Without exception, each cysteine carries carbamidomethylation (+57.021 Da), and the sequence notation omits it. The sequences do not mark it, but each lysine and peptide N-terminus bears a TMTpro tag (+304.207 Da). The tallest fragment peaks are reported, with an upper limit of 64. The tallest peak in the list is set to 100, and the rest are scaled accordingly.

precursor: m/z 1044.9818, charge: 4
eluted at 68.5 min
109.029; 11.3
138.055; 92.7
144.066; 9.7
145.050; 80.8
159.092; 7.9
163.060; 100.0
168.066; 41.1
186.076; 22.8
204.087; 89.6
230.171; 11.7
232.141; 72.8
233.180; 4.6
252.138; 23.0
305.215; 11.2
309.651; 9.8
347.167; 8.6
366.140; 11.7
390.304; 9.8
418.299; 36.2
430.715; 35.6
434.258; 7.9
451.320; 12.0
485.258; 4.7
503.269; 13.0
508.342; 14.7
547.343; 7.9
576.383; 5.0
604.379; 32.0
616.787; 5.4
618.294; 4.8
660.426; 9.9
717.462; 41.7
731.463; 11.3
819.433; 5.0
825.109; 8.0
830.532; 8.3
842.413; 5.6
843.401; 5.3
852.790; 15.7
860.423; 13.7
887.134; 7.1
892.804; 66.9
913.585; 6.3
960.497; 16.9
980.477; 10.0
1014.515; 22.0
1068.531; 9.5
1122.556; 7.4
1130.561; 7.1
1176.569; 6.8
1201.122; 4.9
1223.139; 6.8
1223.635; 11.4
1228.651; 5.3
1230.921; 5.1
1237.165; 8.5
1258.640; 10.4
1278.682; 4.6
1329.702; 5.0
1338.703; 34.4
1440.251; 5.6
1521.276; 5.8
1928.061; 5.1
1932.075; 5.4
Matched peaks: [(232.141, "y2"), (347.167, "y3"), (503.269, "y4"), (252.138, "y4++"), (618.294, "y5"), (309.651, "y5++"), (860.423, "y7"), (430.715, "y7++"), (616.787, "y10++"), (418.299, "b1"), (604.379, "b2"), (717.462, "b3"), (913.585, "b5"), (485.258, "y4-H2O"), (842.413, "y7-H2O"), (843.401, "y7-NH3"), (390.304, "a1"), (576.383, "a2"), (138.055, "HexNAc fragment oxonium"), (144.066, "HexNAc fragment oxonium"), (168.066, "HexNAc-2H2O oxonium"), (186.076, "HexNAc-H2O oxonium"), (204.087, "HexNAc oxonium"), (366.140, "HexHexNAc oxonium"), (825.109, "Y0+++"), (892.804, "Y1+++"), (960.497, "Y2+++"), (1014.515, "Y3+++"), (1068.531, "Y4+++"), (1122.556, "Y5+++"), (1237.165, "Y0++"), (1338.703, "Y1++"), (1440.251, "Y2++"), (1521.276, "Y3++"), (159.092, "imm W"), (305.215, "intact tag")]
Best hit: LWLPVN(HexNAc2Hex8)LTWADLEDRDGR via the M+1 peak
Estimated probability: 90%
Chemical formula: C170[13C]7H280N30[15N]2O82 | Monoisotopic mass: 4174.8899 Da | Explained intensity: 67% | Backbone bonds with an ion: 10 of 17

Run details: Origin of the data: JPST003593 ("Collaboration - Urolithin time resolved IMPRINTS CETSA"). The sample was sourced from Homo sapiens. Conditions of this sample: strain: HEK293; material: cells; fraction: 18. The protease used was trypsin. Instrument and fragmentation method: Q Exactive, HCD.